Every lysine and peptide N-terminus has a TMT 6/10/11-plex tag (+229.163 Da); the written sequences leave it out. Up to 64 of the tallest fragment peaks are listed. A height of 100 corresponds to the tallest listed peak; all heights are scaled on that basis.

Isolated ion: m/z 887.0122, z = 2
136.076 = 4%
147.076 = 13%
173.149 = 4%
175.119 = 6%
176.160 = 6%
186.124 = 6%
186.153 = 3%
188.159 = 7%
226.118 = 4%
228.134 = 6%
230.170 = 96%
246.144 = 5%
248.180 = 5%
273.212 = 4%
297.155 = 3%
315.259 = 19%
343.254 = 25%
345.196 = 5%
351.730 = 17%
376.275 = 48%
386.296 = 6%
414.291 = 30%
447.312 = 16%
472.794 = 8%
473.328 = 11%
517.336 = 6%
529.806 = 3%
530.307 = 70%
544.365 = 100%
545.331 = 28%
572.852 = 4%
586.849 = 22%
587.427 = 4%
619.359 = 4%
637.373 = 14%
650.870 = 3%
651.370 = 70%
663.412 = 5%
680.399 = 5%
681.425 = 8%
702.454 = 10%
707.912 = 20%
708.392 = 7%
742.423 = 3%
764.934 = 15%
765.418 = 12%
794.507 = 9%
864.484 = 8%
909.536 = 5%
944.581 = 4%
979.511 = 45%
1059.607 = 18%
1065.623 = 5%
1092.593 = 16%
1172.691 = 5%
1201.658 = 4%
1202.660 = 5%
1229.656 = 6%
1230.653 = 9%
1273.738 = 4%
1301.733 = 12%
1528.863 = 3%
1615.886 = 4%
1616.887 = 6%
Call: LAMYGVDLHPAK (0.99)
PTMs: only the fixed ones
Error: +2.1 ppm
Share of listed intensity explained: 55%
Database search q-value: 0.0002
Ions assigned: 136.076 immonium Y; 230.170 intact tag; 315.259 a1; 343.254 b1; 376.275 y1; 386.296 a2; 414.291 b2; 447.312 y2; 517.336 a3; 544.365 y3; 545.331 b3; 663.412 y4-H2O; 680.399 a4; 681.425 y4; 708.392 b4; 765.418 b5; 794.507 y5; 864.484 b6; 909.536 y6; 979.511 b7; 1065.623 y8; 1092.593 b8; 1201.658 a9; 1202.660 a9 isotope; 1229.656 b9

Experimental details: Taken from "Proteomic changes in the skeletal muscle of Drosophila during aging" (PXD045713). The sample material stems from Drosophila melanogaster. Recorded for this sample: run type: fraction series; strain: w1118; material: thorax (skeletal muscle), male; mixed conditions: age 1 week and 8 weeks; fraction: 9. The proteins were cleaved with trypsin. Which instrument and fragmentation? Orbitrap Fusion and HCD.